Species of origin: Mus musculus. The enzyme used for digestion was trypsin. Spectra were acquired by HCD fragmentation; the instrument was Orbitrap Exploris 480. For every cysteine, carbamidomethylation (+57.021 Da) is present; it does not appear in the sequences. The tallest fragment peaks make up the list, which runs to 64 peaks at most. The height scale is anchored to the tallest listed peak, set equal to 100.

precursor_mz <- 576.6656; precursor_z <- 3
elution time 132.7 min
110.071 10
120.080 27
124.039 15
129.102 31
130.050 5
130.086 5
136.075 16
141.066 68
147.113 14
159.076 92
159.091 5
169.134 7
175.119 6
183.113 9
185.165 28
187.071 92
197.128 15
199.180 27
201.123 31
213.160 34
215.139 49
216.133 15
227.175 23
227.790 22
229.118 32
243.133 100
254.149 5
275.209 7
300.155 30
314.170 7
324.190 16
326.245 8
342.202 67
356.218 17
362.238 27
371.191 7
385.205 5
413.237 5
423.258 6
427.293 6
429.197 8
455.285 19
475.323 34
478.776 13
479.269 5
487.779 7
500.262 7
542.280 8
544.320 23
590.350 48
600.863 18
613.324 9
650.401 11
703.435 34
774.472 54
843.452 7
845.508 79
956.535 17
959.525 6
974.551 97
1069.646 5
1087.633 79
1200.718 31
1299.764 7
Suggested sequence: GELEVLLEAAIDLSKK
Match probability: 0.99
PTMs: none
Monoisotopic mass: 1726.9717 Da
Precursor error: +1.9 ppm
Share of listed intensity explained: 84%
Bond coverage: 14 of 15
From protein: Ubiquitin carboxyl-terminal hydrolase 9X (Usp9x, P70398)
Location: 92-107
Protein's organism: Mus musculus
Stretches of unproven order: G1-E2
Ion assignments:
110.071 10 n/a
120.080 27 n/a
124.039 15 n/a
129.102 31 y_1-H2O
130.050 5 n/a
130.086 5 y_1-NH3
136.075 16 n/a
141.066 68 n/a
147.113 14 y_1
159.076 92 a_2
159.091 5 n/a
169.134 7 n/a
175.119 6 n/a
183.113 9 int. LS-H2O
185.165 28 int. VL-CO
187.071 92 b_2
197.128 15 n/a
199.180 27 int. LL-CO
201.123 31 int. LS
213.160 34 int. VL
215.139 49 int. EL-CO
216.133 15 int. SK
227.175 23 int. LL
227.790 22 n/a
229.118 32 int. EV
243.133 100 int. EL
254.149 5 n/a
275.209 7 y_2
300.155 30 b_3
314.170 7 int. LEA
324.190 16 int. LEV-H2O
326.245 8 int. VLL
342.202 67 int. LEV
356.218 17 int. LLE
362.238 27 y_3
371.191 7 int. AAID
385.205 5 int. LEAA
413.237 5 int. AIDL
423.258 6 y_8^2
427.293 6 n/a
429.197 8 b_4
455.285 19 int. LEVL
475.323 34 y_4
478.776 13 y_9-H2O^2
479.269 5 y_9-NH3^2
487.779 7 y_9^2
500.262 7 n/a
542.280 8 n/a
544.320 23 y_10^2
590.350 48 y_5
600.863 18 y_11^2
613.324 9 n/a
650.401 11 y_12^2
703.435 34 y_6
774.472 54 y_7
843.452 7 n/a
845.508 79 y_8
956.535 17 y_9-H2O
959.525 6 n/a
974.551 97 y_9
1069.646 5 n/a
1087.633 79 y_10
1200.718 31 y_11
1299.764 7 n/a